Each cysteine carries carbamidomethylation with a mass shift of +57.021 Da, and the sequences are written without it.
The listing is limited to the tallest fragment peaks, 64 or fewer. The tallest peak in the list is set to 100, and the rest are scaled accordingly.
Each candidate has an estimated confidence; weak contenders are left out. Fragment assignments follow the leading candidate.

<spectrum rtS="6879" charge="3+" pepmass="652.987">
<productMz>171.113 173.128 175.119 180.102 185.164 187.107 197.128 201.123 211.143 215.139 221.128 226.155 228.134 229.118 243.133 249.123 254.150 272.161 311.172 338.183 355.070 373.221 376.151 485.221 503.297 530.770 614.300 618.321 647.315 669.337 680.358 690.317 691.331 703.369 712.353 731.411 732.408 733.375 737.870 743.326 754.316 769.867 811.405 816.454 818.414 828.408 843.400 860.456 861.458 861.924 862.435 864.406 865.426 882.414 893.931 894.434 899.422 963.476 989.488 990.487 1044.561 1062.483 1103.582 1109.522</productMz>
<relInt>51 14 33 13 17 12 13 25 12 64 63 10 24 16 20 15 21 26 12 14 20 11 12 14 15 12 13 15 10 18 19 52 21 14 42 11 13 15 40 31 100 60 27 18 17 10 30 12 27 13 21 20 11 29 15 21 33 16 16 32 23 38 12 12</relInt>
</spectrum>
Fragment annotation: 175.119: y1 +R, 485.221: y3 +YM[Oxidation], 754.316: y6 +PGD, 882.414: y7 +K, 712.353: y13²⁺, 769.867: y14²⁺ +D, 843.400: y15²⁺ +F, 893.931: y16²⁺ +T, 171.113: b2 +GL, 272.161: b3 +T, 818.414: b16²⁺, 690.317: y6-CH4SO, 864.406: y7-H2O, 680.358: y13-CH4SO²⁺, 737.870: y14-CH4SO²⁺, 811.405: y15-CH4SO²⁺, 861.924: y16-CH4SO²⁺, 254.150: b3-H2O, 647.315: precursor-NH3³⁺, 228.134: int. GGL, 894.434: y16²⁺ 13C
Proposed peptides: {"GLTFDSGGLNIKPGDYM[Oxidation]R": "near certain"}
Mods: oxidation on M17
Formula: C85H133N23O28S
Calculated mass: 1955.9411 Da
Bonds covered: 9 of 17
Neutral mass: 1955.939 Da
Order not shown by the fragments: G1-L2, S6-I11, P13-D15

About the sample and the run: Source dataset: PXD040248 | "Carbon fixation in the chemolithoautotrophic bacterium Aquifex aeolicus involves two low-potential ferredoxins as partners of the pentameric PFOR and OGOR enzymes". In terms of species, the sample is from Aquifex aeolicus. Sample details: strain: VF5; material: cells; medium: SME mineral medium with thiosulfate under H2/CO2; time: late exponential phase; extract: total protein extract (5% SDS), S-Trap digestion. Proteolytic enzyme: trypsin. Instrument used: Q Exactive. Fragmentation used: HCD.